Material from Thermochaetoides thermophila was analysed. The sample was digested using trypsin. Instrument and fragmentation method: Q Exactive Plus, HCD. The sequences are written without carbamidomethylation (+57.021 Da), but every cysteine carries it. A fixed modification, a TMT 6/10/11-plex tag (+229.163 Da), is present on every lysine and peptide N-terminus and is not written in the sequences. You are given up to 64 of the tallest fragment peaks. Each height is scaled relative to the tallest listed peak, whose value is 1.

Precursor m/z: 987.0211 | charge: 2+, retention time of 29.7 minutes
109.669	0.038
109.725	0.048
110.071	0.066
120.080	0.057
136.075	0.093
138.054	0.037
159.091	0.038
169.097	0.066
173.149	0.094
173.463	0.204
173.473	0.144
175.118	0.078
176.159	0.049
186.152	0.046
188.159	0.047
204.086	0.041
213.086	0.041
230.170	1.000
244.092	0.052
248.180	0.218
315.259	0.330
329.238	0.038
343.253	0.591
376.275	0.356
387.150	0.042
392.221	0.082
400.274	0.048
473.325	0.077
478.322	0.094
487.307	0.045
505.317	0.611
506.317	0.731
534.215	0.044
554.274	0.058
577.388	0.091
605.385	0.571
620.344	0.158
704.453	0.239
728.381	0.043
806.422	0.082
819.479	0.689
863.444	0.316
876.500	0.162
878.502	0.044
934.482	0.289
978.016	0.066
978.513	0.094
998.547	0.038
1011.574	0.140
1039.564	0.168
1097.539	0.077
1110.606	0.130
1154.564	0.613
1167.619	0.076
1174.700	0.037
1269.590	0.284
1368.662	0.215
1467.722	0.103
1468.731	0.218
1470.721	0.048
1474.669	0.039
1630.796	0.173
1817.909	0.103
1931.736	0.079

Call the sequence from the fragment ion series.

The precursor m/z of 987.0211 at charge 2+ translates to a neutral mass of 1972.028 Da.

The y-ion series, read from the C-terminus, with a start of 19.018 (water plus a proton):
y1 376.275: +357.257 = K(+229.16)
y2 505.317: +129.042 = E
y3 620.344: +115.027 = D
y4 806.422: +186.078 = W
y5 863.444: +57.022 = G
y6 934.482: +71.038 = A
y7 1097.539: +163.057 = Y
y8 1154.564: +57.025 = G
y9 1269.590: +115.026 = D
y10 1368.662: +99.072 = V
y11 1467.722: +99.060 = V
y12 1630.796: +163.074 = Y
Intact peptide (MH+) less the final y ion: 342.24 = L/I with the terminal +229.16

b ions, from the N-terminus, starting at a proton (1.007):
b1 343.253: +342.246 = L/I with the terminal +229.16
b2 506.317: +163.064 = Y
b3 605.385: +99.068 = V
b4 704.453: +99.068 = V
b5 819.479: +115.026 = D
b6 876.500: +57.021 = G
b7 1039.564: +163.064 = Y
b8 1110.606: +71.042 = A
b9 1167.619: +57.013 = G
b11 1468.731: +301.112 = perhaps D + W (order unknown)
MH+ minus water minus the last b ion: 486.29 = perhaps E + K(+229.16) (order unknown)

The spectrum is assigned to IYVVDGYAGWDEK, calculated mass 1972.035 Da. The ladders do not distinguish L from I.

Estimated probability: 0.99
Identified fragments:
136.075  imm Y
159.091  imm W
230.170  tag ion
315.259  a1
343.253  b1
376.275  y1
478.322  a2
487.307  y2-18
505.317  y2
506.317  b2
577.388  a3
605.385  b3
620.344  y3
704.453  b4
806.422  y4
819.479  b5
863.444  y5
876.500  b6
934.482  y6
978.016  precursor-18(2+)
978.513  precursor-17(2+)
1011.574  a7
1039.564  b7
1097.539  y7
1110.606  b8
1154.564  y8
1167.619  b9
1269.590  y9
1368.662  y10
1467.722  y11
1468.731  b11
1630.796  y12